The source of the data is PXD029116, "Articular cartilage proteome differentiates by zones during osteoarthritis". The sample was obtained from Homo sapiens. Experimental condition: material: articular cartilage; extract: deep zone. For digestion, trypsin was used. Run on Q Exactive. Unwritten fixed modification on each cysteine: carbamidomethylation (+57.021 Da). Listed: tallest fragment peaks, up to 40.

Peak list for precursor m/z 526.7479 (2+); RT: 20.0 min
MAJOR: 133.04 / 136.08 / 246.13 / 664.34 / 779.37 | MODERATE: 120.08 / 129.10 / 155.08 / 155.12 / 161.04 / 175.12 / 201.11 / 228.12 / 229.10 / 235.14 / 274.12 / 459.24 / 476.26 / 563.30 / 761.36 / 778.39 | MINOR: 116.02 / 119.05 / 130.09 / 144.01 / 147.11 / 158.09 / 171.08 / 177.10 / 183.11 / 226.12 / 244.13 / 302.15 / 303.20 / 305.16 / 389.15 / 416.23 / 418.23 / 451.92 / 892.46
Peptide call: CIN[Deamidated]TSPGFR
Est. probability: 99%
Mods: deamidation on N3 | Chemical formula: C44H69N13O15S | Precursor mass error: +5.3 ppm | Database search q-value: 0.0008 | Protein: Cartilage oligomeric matrix protein (COMP, P49747) | Location: 142-150 | Species: Homo sapiens | Precursor neutral mass: 1051.481 Da
Fragment annotation:
| m/z | ion |
|---|---|
| 120.08 | immonium F |
| 133.04 | a1 |
| 155.08 | internal PG |
| 158.09 | y1-NH3 |
| 175.12 | y1 |
| 246.13 | a2 |
| 274.12 | b2 |
| 302.15 | internal PGF |
| 305.16 | y2-NH3 |
| 389.15 | b3 |
| 459.24 | y4-NH3 |
| 476.26 | y4 |
| 563.30 | y5 |
| 664.34 | y6 |
| 761.36 | y7-H2O |
| 779.37 | y7 |
| 892.46 | y8 |